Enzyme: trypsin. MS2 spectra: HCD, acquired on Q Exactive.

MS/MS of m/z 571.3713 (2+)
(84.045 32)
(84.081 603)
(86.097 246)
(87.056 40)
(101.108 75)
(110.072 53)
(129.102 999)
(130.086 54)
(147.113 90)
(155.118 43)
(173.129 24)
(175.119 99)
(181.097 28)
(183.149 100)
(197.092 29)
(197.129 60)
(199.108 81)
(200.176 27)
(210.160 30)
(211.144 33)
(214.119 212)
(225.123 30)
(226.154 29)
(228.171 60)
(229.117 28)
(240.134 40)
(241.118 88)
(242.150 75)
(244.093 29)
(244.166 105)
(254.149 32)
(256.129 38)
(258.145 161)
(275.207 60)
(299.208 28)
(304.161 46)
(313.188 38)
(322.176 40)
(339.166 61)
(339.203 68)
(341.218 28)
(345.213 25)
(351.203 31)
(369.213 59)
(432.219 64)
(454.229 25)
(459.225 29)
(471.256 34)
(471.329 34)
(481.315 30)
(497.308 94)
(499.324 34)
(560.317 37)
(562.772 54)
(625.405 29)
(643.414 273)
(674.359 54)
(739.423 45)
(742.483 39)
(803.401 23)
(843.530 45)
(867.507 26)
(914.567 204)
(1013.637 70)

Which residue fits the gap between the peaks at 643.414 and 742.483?
The peaks are 99.069 apart, matching valine (V) with residue mass 99.068.

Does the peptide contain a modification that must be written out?
No, there is none to report.

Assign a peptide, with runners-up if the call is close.
1. KVATVPGTLKK	almost certain, 99%

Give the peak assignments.
84.081 → imm K-NH3
86.097 → imm L/I
101.108 → a1
129.102 → y1-H2O
130.086 → y1-NH3
147.113 → y1
200.176 → a2
210.160 → b2-H2O
211.144 → b2-NH3
228.171 → b2
254.149 → int(VPG)
256.129 → int(PGT)
275.207 → y2
299.208 → b3
369.213 → b8-NH3++
471.329 → y4-H2O
481.315 → b5-H2O
497.308 → int(PGTLK)
499.324 → b5
625.405 → y6-H2O
643.414 → y6
742.483 → y7
843.530 → y8
914.567 → y9
1013.637 → y10

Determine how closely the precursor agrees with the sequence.
The calculated m/z comes out at 571.3688, for an error of +4.4 ppm.

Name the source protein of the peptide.
Large ribosomal subunit protein uL30 (Rpl7, P14148), residues 10 to 20.

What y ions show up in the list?
y1, y2, y6, y7, y8, y9 and y10.